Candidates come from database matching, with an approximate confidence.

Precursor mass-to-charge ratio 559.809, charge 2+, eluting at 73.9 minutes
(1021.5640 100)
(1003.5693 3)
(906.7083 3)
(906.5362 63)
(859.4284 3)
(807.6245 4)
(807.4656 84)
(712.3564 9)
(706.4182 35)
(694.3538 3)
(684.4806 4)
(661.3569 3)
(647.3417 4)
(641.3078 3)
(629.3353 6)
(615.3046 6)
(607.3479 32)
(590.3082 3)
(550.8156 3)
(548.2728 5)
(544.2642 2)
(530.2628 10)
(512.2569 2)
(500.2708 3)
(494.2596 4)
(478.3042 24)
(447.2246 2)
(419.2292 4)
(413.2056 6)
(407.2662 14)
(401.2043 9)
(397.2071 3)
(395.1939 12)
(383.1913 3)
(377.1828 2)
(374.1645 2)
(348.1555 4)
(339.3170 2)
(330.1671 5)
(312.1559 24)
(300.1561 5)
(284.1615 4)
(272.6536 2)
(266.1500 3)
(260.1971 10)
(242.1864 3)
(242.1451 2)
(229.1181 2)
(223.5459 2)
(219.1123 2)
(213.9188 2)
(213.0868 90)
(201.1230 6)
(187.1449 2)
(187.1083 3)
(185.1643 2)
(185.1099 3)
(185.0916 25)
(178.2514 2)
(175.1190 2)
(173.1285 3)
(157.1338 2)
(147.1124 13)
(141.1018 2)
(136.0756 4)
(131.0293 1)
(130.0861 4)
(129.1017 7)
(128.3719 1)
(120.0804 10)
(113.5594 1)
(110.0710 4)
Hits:
1. PDVTVEAFLK (firm)
Elemental formula: C52H83N11O16 | Theoretical neutral mass: 1117.6019 Da | Intensity explained: 84% | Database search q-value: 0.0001 | Protein: Elongation factor Ts (tsf, P64054) | Residues: 250-259 | Termini: one end was not made by the enzyme | Order taken from the database: none
Fragment matches:
y1	147.1124
y2	260.1971
y3	407.2662
y4	478.3042
y5	607.3479
y6	706.4182
y7	807.4656
y8	906.5362
y9	1021.5640
b2	213.0868
b3	312.1559
b4	413.2056
b6	641.3078
b7	712.3564
b8	859.4284
y1-H2O	129.1017
y1-NH3	130.0861
y2-H2O	242.1864
b4-H2O	395.1939
b5-H2O	494.2596
b7-H2O	694.3538
a2	185.0916
a3	284.1615
int VT-CO	173.1285
int VT	201.1230
int AF	219.1123
int VE	229.1181
int VEA	300.1561
int TVE	330.1671
int EAF	348.1555
int TVEA	401.2043
int VEAF	447.2246
F immonium	120.0804

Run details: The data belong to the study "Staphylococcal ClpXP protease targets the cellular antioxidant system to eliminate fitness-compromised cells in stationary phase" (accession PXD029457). Biological source: Staphylococcus aureus. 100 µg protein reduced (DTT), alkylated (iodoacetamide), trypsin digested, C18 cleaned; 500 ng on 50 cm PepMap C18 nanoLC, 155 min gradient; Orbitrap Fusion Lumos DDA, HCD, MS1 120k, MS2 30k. The proteins underwent trypsin digestion. Spectra from Orbitrap Fusion Lumos.